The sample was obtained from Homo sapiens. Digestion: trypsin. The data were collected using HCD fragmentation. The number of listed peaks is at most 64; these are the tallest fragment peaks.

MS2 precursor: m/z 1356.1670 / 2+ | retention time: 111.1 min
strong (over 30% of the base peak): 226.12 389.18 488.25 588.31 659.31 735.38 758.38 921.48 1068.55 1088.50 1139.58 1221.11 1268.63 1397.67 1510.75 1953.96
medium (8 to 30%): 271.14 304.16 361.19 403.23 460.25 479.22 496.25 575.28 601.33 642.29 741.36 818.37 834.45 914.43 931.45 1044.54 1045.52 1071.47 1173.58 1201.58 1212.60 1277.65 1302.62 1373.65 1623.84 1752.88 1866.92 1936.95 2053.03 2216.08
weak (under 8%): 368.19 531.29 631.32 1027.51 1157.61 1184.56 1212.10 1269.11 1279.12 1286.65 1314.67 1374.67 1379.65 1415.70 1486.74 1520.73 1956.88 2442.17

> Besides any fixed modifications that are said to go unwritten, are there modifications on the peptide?
Yes, as follows: carbamylation on the N-terminus.

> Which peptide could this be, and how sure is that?
* [Carbamyl]-NLPQYVSNELLEEAFSVFGQVER (near certain, 99%)

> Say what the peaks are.
735.38 y6; 1953.96 y17; 921.48 y8; 1397.67 y12; 588.31 y5; 659.31 b5; 1068.55 y9; 488.25 internal PQYV; 1268.63 y11; 1139.58 y10; 1510.75 y13; 1221.11 y21²⁺; 226.12 internal PQ; 389.18 internal PQY; 758.38 b6; 1088.50 b9; 1623.84 y14; 834.45 y7; 2053.03 y18; 403.23 y3; 496.25 b4; 304.16 y2; 1866.92 y16; 1277.65 y22²⁺; 1212.60 y21-H2O²⁺ M+1; 1752.88 y15; 2216.08 y19; 1201.58 b10; 271.14 b2; 575.28 internal PQYVS; 642.29 b5-NH3; 741.36 b6-NH3; 1071.47 b9-NH3; 479.22 b4-NH3; 531.29 y4; 1212.10 y21-H2O²⁺; 1184.56 b10-NH3; 1314.67 b11; 631.32 a5; 1379.65 y12-H2O; 368.19 b3

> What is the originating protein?
Non-POU domain-containing octamer-binding protein (NONO, Q15233), residues 154 to 176.

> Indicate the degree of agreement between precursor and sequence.
The m/z calculates to 1356.1692, so the error is -1.6 ppm.

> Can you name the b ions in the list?
b2, b3, b4, b5, b6, b9, b10 and b11.

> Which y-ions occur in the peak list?
y2, y3, y4, y5, y6, y7, y8, y9, y10, y11, y12, y13, y14, y15, y16, y17, y18, y19, y21 and y22.